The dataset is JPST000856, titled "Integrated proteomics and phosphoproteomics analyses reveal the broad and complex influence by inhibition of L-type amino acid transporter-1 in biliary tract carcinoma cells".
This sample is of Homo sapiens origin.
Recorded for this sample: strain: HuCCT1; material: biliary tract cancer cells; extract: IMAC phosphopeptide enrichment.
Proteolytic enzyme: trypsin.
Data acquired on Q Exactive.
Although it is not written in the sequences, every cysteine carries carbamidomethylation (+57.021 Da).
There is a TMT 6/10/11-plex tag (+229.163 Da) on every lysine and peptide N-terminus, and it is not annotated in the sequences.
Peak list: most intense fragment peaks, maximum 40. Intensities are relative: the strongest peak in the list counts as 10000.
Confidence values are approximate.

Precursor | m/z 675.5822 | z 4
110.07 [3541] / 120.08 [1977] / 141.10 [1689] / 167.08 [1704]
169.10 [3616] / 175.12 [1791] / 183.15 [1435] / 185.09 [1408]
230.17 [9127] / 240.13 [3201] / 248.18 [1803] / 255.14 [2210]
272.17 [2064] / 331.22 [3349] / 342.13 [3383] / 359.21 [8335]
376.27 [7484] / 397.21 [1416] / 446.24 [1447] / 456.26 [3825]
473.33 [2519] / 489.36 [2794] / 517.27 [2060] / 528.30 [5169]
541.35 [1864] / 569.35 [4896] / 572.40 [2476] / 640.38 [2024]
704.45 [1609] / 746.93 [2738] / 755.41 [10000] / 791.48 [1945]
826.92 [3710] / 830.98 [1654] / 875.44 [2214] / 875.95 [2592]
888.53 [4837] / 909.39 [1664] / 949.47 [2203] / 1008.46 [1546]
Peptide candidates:
1) EPLADPPPMRHS(+79.97)LPSTFASSPR (very likely)
PTMs: phosphorylation on S12; Theoretical neutral mass: 2698.3141 Da; Precursor error: -5.3 ppm; Backbone bonds with an ion: 10 of 21; Protein match: Keratinocyte differentiation factor 1 (KDF1, Q8NAX2); Location: 190-211; Protein's organism: Homo sapiens; Neutral mass: 2698.300 Da; Order taken from the database: P6-L13, P14-F17
Ion assignments: 175.12 = y1, 272.17 = y2, 446.24 = y4, 517.27 = y5, 949.47 = y9, 359.21 = b1, 456.26 = b2, 569.35 = b3, 640.38 = b4, 755.41 = b5, 255.14 = y2-NH3, 826.92 = y15-H3PO4^2+, 875.44 = y16-H3PO4^2+, 331.22 = a1, 541.35 = a3, 167.08 = int(PS-H2O), 185.09 = int(PS), 397.21 = int(PLAD), 110.07 = immonium H, 120.08 = immonium F, 230.17 = intact tag, 875.95 = y16-H3PO4^2+ M+1